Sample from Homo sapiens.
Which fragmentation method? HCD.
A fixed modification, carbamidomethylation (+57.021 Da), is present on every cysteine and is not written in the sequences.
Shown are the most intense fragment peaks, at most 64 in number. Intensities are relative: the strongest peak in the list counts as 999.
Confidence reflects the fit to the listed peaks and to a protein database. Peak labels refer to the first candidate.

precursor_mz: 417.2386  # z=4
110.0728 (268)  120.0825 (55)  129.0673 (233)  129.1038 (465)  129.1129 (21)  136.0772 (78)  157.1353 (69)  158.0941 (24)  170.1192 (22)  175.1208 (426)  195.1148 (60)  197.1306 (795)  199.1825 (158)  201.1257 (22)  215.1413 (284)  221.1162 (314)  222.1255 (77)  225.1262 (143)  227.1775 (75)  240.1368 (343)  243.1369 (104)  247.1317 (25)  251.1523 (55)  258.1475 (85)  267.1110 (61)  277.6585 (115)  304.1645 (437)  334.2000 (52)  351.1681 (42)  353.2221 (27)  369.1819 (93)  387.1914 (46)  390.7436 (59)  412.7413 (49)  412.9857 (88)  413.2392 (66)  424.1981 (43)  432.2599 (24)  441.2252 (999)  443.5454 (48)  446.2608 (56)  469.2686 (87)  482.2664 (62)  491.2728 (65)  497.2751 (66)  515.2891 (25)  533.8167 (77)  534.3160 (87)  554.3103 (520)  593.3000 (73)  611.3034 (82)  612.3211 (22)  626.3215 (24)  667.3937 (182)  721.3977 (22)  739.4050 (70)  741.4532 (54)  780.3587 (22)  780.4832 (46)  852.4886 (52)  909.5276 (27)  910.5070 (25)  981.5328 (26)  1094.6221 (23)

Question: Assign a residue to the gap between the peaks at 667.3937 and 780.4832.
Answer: That is a gap of 113.0895, so it matches leucine or isoleucine (L/I) (residue mass 113.0841).

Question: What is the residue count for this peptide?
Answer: Its length is 13 residues.

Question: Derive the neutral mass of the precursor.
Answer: 1664.925 Da, which is the difference m/z − 1.00728 multiplied by 4.

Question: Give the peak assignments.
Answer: 110.0728 (Imm-H), 158.0941 (y1-NH3), 175.1208 (y1), 199.1825 (internal-LL-CO), 215.1413 (a2), 221.1162 (y3²⁺), 225.1262 (b2-H2O), 227.1775 (internal-LL), 240.1368 (internal-EK-H2O), 243.1369 (b2), 251.1523 (internal-IH), 258.1475 (internal-EK), 267.1110 (internal-HE), 277.6585 (y4²⁺), 304.1645 (y2), 334.2000 (y5²⁺), 369.1819 (internal-EKE-H2O), 387.1914 (internal-EKE), 390.7436 (y6²⁺), 412.7413 (precursor-H2O⁴⁺), 412.9857 (precursor-NH3⁴⁺), 413.2392 (precursor-NH3⁴⁺+i), 424.1981 (y3-NH3), 432.2599 (y10³⁺), 441.2252 (y3), 446.2608 (y7-H2O²⁺), 482.2664 (b4-H2O), 491.2728 (b8-H2O²⁺), 515.2891 (internal-EKEK), 554.3103 (y4), 667.3937 (y5), 739.4050 (b6-H2O), 780.4832 (y6), 909.5276 (y7), 981.5328 (b8-H2O), 1094.6221 (b9-H2O)

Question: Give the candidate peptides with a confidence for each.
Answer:
#1 EIEKEKELLIHER - 99%

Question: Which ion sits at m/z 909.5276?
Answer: It is y7 at m/z 909.5276: the last 7 residues (ELLIHER), charge 1+.

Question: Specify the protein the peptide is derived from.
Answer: Ubiquitin thioesterase otulin (OTULIN, Q96BN8), residues 61 to 73.